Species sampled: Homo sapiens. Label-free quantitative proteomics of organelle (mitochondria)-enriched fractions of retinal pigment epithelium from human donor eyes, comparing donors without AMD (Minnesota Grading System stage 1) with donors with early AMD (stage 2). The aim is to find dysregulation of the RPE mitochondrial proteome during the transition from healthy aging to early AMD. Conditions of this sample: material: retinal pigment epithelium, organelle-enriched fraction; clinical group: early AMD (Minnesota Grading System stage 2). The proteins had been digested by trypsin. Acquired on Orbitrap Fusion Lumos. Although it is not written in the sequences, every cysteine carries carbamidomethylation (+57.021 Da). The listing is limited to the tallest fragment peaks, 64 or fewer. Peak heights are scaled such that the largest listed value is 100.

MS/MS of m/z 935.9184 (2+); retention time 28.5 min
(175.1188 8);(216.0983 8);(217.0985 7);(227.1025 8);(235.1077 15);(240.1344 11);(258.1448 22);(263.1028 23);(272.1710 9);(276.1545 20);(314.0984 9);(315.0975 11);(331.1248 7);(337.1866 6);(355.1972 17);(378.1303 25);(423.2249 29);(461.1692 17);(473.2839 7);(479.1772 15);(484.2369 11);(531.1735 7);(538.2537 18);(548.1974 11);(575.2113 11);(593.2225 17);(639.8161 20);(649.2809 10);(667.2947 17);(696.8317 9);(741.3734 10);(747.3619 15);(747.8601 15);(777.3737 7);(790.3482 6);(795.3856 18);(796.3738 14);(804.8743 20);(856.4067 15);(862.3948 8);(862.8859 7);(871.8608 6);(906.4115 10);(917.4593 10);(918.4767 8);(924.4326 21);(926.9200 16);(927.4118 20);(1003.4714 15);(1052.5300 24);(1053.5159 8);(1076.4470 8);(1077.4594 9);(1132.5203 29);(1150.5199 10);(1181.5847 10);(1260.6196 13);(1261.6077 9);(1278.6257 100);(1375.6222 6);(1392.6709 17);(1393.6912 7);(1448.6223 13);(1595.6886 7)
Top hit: FDDTNPEKEKEDFEK
Confidence: 99%
Lower-ranked matches: none
Chemical formula: C81H119N19O32
Calculated monoisotopic mass: 1869.8269 Da
Precursor error: -2.5 ppm
Matched intensity: 72%
Cleavages seen: 12 of 14
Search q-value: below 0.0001
From protein: Bifunctional glutamate/proline--tRNA ligase (EPRS1, P07814)
Position in protein: 236-250
Organism: Homo sapiens
Neutral mass: 1869.822 Da
Order not shown by the fragments: P6-E7, E14-K15
Annotated peaks: 216.0983 internal-TN, 227.1025 internal-PE, 235.1077 a2, 258.1448 y2-H2O, 263.1028 b2, 276.1545 y2, 331.1248 internal-DTN, 337.1866 internal-PEK-H2O, 355.1972 internal-PEK, 378.1303 b3, 423.2249 y3, 461.1692 b4-H2O, 479.1772 b4, 538.2537 y4, 575.2113 b5-H2O, 593.2225 b5, 639.8161 y10^2+, 649.2809 y5-H2O, 667.2947 y5, 696.8317 y11^2+, 747.3619 y12^2+, 747.8601 y12^2+ isotope, 777.3737 y6-H2O, 795.3856 y6, 804.8743 y13^2+, 862.3948 y14^2+, 924.4326 y7, 926.9200 precursor-H2O^2+, 927.4118 precursor-NH3^2+, 1052.5300 y8, 1076.4470 b9, 1077.4594 b9 isotope, 1260.6196 y10-H2O, 1261.6077 y10-NH3, 1278.6257 y10, 1392.6709 y11, 1448.6223 b12, 1595.6886 b13